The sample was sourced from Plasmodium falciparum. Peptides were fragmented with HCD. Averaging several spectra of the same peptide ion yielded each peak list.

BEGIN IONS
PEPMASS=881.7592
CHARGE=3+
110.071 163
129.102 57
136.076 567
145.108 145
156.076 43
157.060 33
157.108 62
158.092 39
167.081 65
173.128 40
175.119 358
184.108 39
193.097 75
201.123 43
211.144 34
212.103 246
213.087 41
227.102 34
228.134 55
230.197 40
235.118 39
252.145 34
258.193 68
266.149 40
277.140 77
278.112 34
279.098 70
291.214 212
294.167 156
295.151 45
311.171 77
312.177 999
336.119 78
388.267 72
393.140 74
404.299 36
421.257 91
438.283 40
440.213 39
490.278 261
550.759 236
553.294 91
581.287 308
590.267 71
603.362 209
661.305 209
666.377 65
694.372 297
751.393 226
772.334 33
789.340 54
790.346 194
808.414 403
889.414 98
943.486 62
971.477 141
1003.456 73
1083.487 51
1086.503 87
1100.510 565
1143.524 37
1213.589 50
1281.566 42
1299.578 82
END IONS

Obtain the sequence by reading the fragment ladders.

Charge 3+ and m/z 881.7592 put the neutral mass of the precursor at 2642.256 Da.

y ladder from the C-terminus, baseline water + proton = 19.018:
y1 175.119: +156.101 = R
y2 312.177: +137.058 = H
y4 590.267: +278.090 = perhaps D + Y, or F + M, or M + M(+15.99) (order unknown)
y5 661.305: +71.038 = A
y6 790.346: +129.041 = E
y7 889.414: +99.068 = V
y8 1003.456: +114.042 = N
y9 1100.510: +97.054 = P
y10 1213.589: +113.079 = L/I
End of the y ladder to MH+: 1429.67 = a gap (residues unknown)

b ions read from the N-terminal end; the starting point is a proton (1.007):
b1 258.193: +257.186 = L/I with the terminal +144.10
b2 421.257: +163.064 = Y
b ion 581.287: +160.030 = perhaps C + G (order unknown)
b ion 694.372: +113.085 = L/I
b ion 751.393: +57.021 = G
b ion 808.414: +57.021 = G
b ion 971.477: +163.063 = Y
b ion 1086.503: +115.026 = D
b ion 1143.524: +57.021 = G

Across the two ladders, b 1143.524 to the complement of y 1213.589: 287.16 = perhaps M + R (order unknown)

Partial sequence: [iTRAQ4plex]-LY<160.030>LGGYDG<287.16>LPNVEA<278.090>HR. L = Leu or Ile.

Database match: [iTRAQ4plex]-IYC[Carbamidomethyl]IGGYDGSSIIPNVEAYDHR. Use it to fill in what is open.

The gap of 160.030 is C[Carbamidomethyl], calculated 160.031.
The gap of 287.16 is SSI, calculated 287.148.
The gap of 278.090 is YD, calculated 278.090.
Whole peptide: calculated 2642.256 Da, measured 2642.256.

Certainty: very strong
Fragment annotation: 110.07: Imm-H | 136.08: Imm-Y | 145.11: cleaved tag | 157.11: y1-H2O | 158.09: y1-NH3 | 173.13: int SI-CO | 175.12: y1 | 184.11: int PN-CO | 201.12: int SI | 211.14: int IP | 212.10: int PN | 228.13: int IGG | 230.20: a1 | 258.19: b1 | 278.11: int GGY | 279.10: int YD | 294.17: y2-H2O | 295.15: y2-NH3 | 311.17: int PNV | 312.18: y2 | 336.12: int GYD | 393.14: int GGYD | 421.26: b2 | 440.21: int PNVE | 550.76: y9^2+ | 553.29: a3 | 581.29: b3 | 590.27: y4 | 661.31: y5 | 666.38: a4 | 694.37: b4 | 751.39: b5 | 772.33: y6-H2O | 790.35: y6 | 808.41: b6 | 889.41: y7 | 943.49: a7 | 971.48: b7 | 1003.46: y8 | 1083.49: y9-NH3 | 1086.50: b8 | 1100.51: y9 | 1143.52: b9 | 1213.59: y10 | 1299.58: b11-H2O